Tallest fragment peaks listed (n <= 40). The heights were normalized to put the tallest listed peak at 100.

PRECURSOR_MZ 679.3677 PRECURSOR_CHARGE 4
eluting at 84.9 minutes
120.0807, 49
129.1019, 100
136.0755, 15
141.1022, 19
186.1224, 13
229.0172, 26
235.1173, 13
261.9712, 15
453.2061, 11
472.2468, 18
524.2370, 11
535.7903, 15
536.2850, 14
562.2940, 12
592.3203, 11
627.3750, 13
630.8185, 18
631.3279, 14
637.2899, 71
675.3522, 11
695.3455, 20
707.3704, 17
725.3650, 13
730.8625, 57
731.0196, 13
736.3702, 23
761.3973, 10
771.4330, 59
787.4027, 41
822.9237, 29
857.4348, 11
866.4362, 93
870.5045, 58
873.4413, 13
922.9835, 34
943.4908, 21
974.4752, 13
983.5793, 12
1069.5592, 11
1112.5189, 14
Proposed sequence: KSLSALGNVISALAEGTKTHVPYRDS - 90%
PTMs: none | Calculated mass: 2713.4399 Da | Bonds covered: 11 of 25 | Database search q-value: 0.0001 | Species: Homo sapiens | Neutral mass: 2713.442 Da | Residues the ladder does not order: K1-N8, G16-K18, T19-H20, P22-S26
Annotated peaks: 866.4362: y16^2, 637.2899: y5, 771.4330: b8, 870.5045: b9, 730.8625: y13^2, 787.4027: y14^2, 922.9835: y17^2, 822.9237: y15^2, 736.3702: y6, 695.3455: y12^2, 630.8185: y11^2, 136.0755: Y immonium, 974.4752: y8, 983.5793: b10, 857.4348: y16-H2O^2

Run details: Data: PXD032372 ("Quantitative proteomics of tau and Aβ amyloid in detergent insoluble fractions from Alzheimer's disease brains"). Taxon: Homo sapiens. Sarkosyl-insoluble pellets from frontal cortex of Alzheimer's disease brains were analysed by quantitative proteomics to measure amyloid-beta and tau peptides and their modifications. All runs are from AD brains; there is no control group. Conditions of this sample: material: frontal cortex; clinical group: Alzheimer's disease. Digestion: Lys-N. Precursors were fragmented using HCD; instrument: Orbitrap Eclipse.